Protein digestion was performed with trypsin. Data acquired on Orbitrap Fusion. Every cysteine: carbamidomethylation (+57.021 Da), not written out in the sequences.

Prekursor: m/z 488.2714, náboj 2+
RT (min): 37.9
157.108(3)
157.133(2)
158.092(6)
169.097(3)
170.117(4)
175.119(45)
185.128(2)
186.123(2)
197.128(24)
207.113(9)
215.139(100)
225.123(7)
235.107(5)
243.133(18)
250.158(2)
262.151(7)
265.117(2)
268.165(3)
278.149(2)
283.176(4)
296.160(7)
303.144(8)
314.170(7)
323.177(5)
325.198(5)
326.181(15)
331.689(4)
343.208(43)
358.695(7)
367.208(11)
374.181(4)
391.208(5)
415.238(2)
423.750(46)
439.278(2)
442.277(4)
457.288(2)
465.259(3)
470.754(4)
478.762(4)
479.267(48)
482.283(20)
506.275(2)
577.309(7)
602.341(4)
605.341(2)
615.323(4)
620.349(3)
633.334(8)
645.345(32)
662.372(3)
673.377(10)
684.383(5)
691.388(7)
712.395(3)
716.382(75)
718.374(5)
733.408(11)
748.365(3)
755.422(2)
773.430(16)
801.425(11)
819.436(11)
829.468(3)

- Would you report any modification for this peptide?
  None to report.

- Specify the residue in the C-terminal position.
  Arginine [R].

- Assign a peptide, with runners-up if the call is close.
  EIAYRPAR
Confidence in the match: 0.99

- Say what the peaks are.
  157.11 is y1-18 | 157.13 is int(IA-28) | 158.09 is y1-17 | 169.10 is int(PA) | 175.12 is y1 | 185.13 is int(IA) | 207.11 is int(AY-28) | 215.14 is a2 | 225.12 is b2-18 | 235.11 is int(AY) | 243.13 is b2 | 250.16 is y4^2 | 296.16 is b3-18 | 314.17 is b3 | 323.18 is y5-17^2 | 325.20 is y3-18 | 326.18 is y3-17 | 331.69 is y5^2 | 343.21 is y3 | 358.70 is y6-17^2 | 367.21 is y6^2 | 391.21 is int(AYR) | 415.24 is y7-17^2 | 423.75 is y7^2 | 479.27 is precursor-18^2 | 482.28 is y4-17 | 605.34 is a5 | 615.32 is b5-18 | 633.33 is b5 | 645.35 is y5-17 | 662.37 is y5 | 716.38 is y6-17 | 733.41 is y6 | 773.43 is a7 | 801.43 is b7 | 829.47 is y7-17

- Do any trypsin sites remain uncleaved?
  No site was missed.

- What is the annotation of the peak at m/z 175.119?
  m/z 175.119 is assigned as y1, that is, the last residue (R), charge 1+.

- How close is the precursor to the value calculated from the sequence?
  A theoretical m/z of 488.2722 puts the error at -1.6 ppm.

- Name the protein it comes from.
  Aconitate hydratase (acnA, Q5LR20, Ruegeria pomeroyi), residues 84 to 91.